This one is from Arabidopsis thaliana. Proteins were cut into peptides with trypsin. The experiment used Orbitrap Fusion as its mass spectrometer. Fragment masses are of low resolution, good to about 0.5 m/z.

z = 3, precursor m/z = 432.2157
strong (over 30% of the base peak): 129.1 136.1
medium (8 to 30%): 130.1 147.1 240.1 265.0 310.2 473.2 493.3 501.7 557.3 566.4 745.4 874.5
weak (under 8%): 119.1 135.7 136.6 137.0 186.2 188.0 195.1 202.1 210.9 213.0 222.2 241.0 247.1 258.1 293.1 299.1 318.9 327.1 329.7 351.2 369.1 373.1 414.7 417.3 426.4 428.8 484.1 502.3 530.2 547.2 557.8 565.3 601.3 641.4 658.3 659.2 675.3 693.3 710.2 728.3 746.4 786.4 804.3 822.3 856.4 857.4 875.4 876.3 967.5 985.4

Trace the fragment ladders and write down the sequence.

In neutral form, the 3+ precursor at m/z 432.2157 has a mass of 1293.625 Da.

The y ladder begins at 19.018 (water plus a proton) and is read from the C-terminus:
y1 147.1: +128.1 = K/Q
y2 310.2: +163.1 = Y
y3 473.2: +163.0 = Y
y4 601.3: +128.1 = K/Q
y5 658.3: +57.0 = G
y6 745.4: +87.1 = S
y7 874.5: +129.1 = E
Whole peptide (MH+) minus the last y ion: 420.1 = a gap of unknown composition

Beginning at a proton (1.007), read the b ions from the N-terminus:
b2 293.1: +292.1 = maybe E + Y; order not shown
b? 822.3: +529.2 = a gap of unknown composition
b? 985.4: +163.1 = Y
Going from the last b ion to the whole peptide (MH+ minus water): 291.2 = maybe C(+57.02) + M, or K/Q + Y; order not shown

Joining the ladders at b 293.1 and y 874.5: 128.0 = K/Q

Sequence with mass gaps: (292.1 Da)(K/Q)ESG(K/Q)YY(K/Q).

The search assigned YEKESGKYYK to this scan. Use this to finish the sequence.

The gap of 292.1 is YE, calculated 292.106.
The peptide's calculated mass is 1293.624 Da.

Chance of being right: 0.99
Identified fragments: y1-18 = 129.1; imm(Y) = 136.1; y1 = 147.1; a2 = 265.0; b2 = 293.1; y2 = 310.2; y5(2+) = 329.7; y6(2+) = 373.1; y3 = 473.2; y8(2+) = 501.7; y9-18(2+) = 557.3; y9(2+) = 566.4; y4 = 601.3; y5-17 = 641.4; y5 = 658.3; y6 = 745.4; y6 isotope = 746.4; b7-18 = 804.3; b7 = 822.3; y7-18 = 856.4; y7 = 874.5; y7 isotope = 875.4; b8 = 985.4